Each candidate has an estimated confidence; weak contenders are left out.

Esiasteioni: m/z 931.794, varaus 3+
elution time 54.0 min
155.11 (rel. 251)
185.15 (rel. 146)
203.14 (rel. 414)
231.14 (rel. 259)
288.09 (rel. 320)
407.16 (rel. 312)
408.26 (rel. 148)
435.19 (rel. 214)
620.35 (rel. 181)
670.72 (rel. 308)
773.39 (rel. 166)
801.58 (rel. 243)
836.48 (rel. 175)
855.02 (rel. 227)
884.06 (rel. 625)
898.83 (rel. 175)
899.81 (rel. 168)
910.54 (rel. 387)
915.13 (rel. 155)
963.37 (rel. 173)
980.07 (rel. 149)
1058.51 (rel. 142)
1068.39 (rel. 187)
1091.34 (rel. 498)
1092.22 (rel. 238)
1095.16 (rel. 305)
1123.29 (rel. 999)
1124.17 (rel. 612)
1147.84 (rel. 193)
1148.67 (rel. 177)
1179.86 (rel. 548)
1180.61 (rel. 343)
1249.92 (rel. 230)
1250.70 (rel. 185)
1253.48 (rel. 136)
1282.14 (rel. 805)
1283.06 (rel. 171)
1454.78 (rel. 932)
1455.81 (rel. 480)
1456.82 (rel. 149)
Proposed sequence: VMGFIGGTSDRPAPISDKEVDAIM[+15.9949]NR picked at isotope +1 - 0.65
Measured neutral mass: 2792.360 Da (M+1 peak)
Identified fragments: 1123.29 y21++ | 1179.86 y22++ | 1091.34 y9+ | 203.14 a2+ | 288.09 b3+ | 231.14 b2+ | 1092.22 y9+ M+1 | 855.02 y24+++ | 435.19 b4+ | 620.35 y5+ | 836.48 y15++ | 898.83 y25+++ | 963.37 y8+ | 980.07 b19++ | 1253.48 y23++

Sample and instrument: Digestion enzyme: trypsin. Fragmentation by HCD; spectra measured on Orbitrap Fusion. Fragment m/z values are accurate only to about 0.5.